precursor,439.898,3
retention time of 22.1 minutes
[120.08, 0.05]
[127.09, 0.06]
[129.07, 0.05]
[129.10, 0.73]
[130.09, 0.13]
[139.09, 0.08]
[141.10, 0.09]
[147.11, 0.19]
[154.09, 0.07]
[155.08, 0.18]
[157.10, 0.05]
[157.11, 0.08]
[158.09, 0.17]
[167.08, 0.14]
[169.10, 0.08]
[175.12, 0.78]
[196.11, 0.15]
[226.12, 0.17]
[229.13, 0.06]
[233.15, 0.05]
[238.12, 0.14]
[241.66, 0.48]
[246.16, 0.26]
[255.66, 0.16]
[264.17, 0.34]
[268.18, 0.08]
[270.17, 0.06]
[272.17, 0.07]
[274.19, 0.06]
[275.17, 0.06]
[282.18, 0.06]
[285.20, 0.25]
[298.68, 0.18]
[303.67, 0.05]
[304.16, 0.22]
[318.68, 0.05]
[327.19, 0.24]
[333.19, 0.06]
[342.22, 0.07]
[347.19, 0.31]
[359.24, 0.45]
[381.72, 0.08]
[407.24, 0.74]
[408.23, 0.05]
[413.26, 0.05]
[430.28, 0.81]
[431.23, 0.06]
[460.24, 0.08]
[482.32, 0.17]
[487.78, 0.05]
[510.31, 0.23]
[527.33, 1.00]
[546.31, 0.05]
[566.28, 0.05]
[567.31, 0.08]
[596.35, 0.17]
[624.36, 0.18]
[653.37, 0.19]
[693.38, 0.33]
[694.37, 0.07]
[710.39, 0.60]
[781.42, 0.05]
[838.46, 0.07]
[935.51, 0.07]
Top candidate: RKPGAGGS(ph)PALAR
Confidence in the match: high, 98%
Modifications: phosphorylation on S8
Elemental formula: C52H93N20O18P
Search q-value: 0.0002
Organism: Mus musculus
Observed mass: 1316.672 Da
Order not fixed by the main ion series: R1-K2, P3-A5
Ions assigned: 127.09 is internal PG-CO, 129.07 is internal GA, 141.10 is internal PA-CO, 155.08 is internal PG, 157.11 is y1-H2O, 158.09 is y1-NH3, 169.10 is internal PA, 175.12 is y1, 226.12 is internal PGA, 229.13 is y2-NH3, 246.16 is y2, 255.66 is b5++, 264.17 is y5++, 268.18 is b2-NH3, 275.17 is b6-H2O++, 282.18 is internal PAL, 285.20 is b2, 298.68 is y6-H3PO4++, 303.67 is b7-H2O++, 327.19 is y7-H3PO4++, 342.22 is y3-NH3, 347.19 is b8-H3PO4++, 359.24 is y3, 407.24 is prec-H3PO4+++, 430.28 is y4, 482.32 is a5, 487.78 is b11-H3PO4++, 510.31 is b5, 527.33 is y5, 596.35 is y6-H3PO4, 624.36 is b7, 653.37 is y7-H3PO4, 693.38 is b8-H3PO4, 710.39 is y8-H3PO4, 838.46 is y10-H3PO4, 935.51 is y11-H3PO4

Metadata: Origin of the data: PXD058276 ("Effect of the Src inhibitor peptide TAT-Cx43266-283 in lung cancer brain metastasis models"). The sample under study is from Mus musculus. The study tests whether the Src inhibitor peptide TAT-Cx43266-283 acts against lung cancer brain metastasis, using cancer stem cells from the murine LLC lung cancer line in vitro and as intracranial implants in immunocompetent mice. Phosphoproteomics of cells or brain tumour tissue was used to find signalling pathways changed by the peptide. Conditions of this sample: extract: phosphopeptides (titanium dioxide enrichment). Proteins were cut into peptides with trypsin. Instrument: Q Exactive.